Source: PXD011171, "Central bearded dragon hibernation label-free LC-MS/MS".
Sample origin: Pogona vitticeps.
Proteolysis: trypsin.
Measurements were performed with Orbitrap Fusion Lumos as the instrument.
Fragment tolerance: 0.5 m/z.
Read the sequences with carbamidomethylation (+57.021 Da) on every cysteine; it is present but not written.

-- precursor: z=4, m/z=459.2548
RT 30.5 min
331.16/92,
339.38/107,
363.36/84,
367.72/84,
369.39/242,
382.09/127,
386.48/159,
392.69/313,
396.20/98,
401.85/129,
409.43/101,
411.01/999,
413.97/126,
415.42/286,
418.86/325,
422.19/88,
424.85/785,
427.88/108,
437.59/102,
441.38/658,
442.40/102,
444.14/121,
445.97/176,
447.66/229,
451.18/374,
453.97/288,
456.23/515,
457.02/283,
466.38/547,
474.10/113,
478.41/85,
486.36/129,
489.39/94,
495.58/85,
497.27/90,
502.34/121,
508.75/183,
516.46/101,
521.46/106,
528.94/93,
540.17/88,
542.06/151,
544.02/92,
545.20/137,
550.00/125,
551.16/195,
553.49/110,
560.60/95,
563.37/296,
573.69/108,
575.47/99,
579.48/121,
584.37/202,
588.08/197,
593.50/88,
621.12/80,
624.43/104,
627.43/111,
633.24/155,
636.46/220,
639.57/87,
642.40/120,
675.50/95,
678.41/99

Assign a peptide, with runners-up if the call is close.
YRTEKPSKSPPPPPPR
How sure: secure

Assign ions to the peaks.
369.39 y3; 392.69 b10+++; 424.85 b11+++; 466.38 y4; 563.37 y5; 588.08 b10++; 678.41 b5

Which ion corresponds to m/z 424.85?
The ion b11+++ accounts for m/z 424.85: the first 11 residues (YRTEKPSKSPP), charge 3+.